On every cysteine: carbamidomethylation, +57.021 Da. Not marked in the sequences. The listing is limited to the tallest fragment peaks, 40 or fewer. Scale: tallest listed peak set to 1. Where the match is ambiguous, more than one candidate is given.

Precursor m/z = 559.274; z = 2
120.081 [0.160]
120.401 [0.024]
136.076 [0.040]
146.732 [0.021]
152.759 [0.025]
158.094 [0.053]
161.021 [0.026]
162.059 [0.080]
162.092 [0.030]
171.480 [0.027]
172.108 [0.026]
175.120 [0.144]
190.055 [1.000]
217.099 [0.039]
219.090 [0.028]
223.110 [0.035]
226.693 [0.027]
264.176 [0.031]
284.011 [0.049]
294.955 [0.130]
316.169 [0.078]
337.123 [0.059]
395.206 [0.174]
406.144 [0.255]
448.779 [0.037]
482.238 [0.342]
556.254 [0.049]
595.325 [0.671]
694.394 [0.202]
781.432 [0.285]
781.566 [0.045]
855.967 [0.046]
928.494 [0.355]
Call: (ac)-M(ox)FSVLSYGR
Match confidence: confident, 99%
Modified residues: acetylation on the N-terminus and oxidation on M1 | Elemental formula: C50H76N12O15S | Theoretical neutral mass: 1116.5274 Da | Matched intensity: 83% | Cleavages seen: 7 of 8 | From protein: Protein phosphatase PTC7 homolog (PPTC7, Q8NI37) | Residues: 1-9 | Neutral mass: 1116.533 Da | Order not shown by the fragments: Y7-G8
Fragment annotation: 190.055 b1, 595.325 y5, 928.494 y8, 482.238 y4, 781.432 y7, 406.144 b3-H2O, 694.394 y6, 395.206 y3, 120.081 imm. F, 175.120 y1, 162.059 a1, 337.123 b2, 158.094 y1-NH3, 136.076 imm. Y

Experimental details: Sample origin: Homo sapiens. Digest: trypsin. Precursor fragmentation: HCD.